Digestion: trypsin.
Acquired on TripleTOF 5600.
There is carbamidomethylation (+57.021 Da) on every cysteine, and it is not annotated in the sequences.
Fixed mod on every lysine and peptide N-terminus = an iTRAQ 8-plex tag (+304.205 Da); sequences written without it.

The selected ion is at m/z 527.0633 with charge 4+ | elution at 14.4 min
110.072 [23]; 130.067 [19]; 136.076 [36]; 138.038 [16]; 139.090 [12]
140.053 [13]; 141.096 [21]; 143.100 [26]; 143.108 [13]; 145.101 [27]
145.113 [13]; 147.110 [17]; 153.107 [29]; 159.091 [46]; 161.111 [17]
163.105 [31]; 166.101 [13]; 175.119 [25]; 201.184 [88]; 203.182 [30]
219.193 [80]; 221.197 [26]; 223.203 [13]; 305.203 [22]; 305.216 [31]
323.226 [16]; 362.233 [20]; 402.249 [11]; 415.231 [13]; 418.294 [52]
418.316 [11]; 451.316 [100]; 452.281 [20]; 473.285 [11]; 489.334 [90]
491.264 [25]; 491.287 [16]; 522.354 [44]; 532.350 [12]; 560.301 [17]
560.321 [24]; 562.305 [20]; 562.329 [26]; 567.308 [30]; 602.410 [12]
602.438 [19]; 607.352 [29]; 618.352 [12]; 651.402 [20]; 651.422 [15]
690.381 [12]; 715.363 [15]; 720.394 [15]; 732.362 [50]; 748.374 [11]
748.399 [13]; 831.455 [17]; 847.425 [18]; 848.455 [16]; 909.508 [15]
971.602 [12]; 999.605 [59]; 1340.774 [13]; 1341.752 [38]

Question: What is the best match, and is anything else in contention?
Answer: FN[Deamidated]KVDQLEAK
Certainty: secure, 99%

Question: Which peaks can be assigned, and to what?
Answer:
mz,ion
451.32,y1
522.35,y2
651.40,y3
452.28,b1
567.31,b2
999.61,b3
607.35,b5^2+
1341.75,b6
971.60,a3

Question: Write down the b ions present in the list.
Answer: b1, b2, b3, b5 and b6.

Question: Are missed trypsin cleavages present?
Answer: The enzyme failed to cut after K3, giving a count of 1.

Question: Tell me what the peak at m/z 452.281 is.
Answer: The peak at m/z 452.281 is b1: the first residue (F), charge 1+.